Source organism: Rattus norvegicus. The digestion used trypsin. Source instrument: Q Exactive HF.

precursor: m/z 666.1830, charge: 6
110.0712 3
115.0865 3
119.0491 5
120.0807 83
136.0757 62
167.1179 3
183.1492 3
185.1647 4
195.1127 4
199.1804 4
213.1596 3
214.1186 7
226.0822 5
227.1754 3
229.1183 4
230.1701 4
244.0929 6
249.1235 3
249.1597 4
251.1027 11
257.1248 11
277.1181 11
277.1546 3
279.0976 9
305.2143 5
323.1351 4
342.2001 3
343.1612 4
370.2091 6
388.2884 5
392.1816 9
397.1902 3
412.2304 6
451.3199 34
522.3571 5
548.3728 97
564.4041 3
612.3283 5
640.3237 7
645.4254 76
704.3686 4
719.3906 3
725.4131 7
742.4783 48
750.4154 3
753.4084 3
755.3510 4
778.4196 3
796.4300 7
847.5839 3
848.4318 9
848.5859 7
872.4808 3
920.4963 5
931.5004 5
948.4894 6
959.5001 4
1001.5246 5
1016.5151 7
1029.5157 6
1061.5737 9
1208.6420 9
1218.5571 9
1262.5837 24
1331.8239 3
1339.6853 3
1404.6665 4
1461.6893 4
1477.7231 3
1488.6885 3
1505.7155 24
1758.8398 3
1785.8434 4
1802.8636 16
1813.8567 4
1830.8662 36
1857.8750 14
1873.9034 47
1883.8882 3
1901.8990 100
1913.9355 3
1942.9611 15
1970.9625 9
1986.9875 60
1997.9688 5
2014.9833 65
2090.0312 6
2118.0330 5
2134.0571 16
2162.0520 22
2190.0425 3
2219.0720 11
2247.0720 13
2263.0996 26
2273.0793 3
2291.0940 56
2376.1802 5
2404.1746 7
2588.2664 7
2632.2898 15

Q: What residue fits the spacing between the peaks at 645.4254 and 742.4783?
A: For a gap of 97.0529, the match is proline (P), with residue mass 97.0528.

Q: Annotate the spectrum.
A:
* 1901.90 = b18
* 548.37 = y2
* 120.08 = immonium F
* 645.43 = y3
* 2014.98 = b19
* 136.08 = immonium Y
* 1986.99 = a19
* 2291.09 = b21
* 742.48 = y4
* 1873.90 = a18
* 1830.87 = b17
* 451.32 = y1
* 2263.10 = a21
* 1262.58 = b12
* 1505.72 = b14
* 2162.05 = b20
* 1802.86 = a17
* 2134.06 = a20
* 2632.29 = b24
* 277.12 = internal-FE
* 251.10 = internal-SY
* 392.18 = internal-LDY
* 279.10 = internal-DY
* 796.43 = b8
* 1016.52 = b10
* 2404.17 = b22
* 214.12 = internal-VN
* 412.23 = b4
* 244.09 = internal-NE
* 305.21 = intact tag
* 226.08 = internal-NE-H2O
* 931.50 = a9
* 2376.18 = a22
* 1997.97 = b19-NH3
* 249.16 = internal-YI-CO
* 959.50 = b9
* 229.12 = internal-LD
* 185.16 = internal-IV-CO
* 195.11 = internal-PP
* 199.18 = internal-LL-CO
* 343.16 = internal-VNE
* 2273.08 = b21-H2O
* 249.12 = internal-FE-CO
* 342.20 = internal-LLD
* 167.12 = internal-PP-CO
* 277.15 = internal-YI
* 397.19 = internal-PPMA
* 227.18 = internal-LL
* 1488.69 = b14-NH3
* 778.42 = b8-H2O
* 213.16 = internal-IV
* 1883.89 = b18-H2O
* 1477.72 = a14

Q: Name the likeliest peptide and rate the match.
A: TPGRPLSSYGMDSRPPMAIFELLDYIVNEPPPK[TMTpro], 99%

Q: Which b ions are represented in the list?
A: b4, b8, b9, b10, b12, b14, b17, b18, b19, b20, b21, b22 and b24.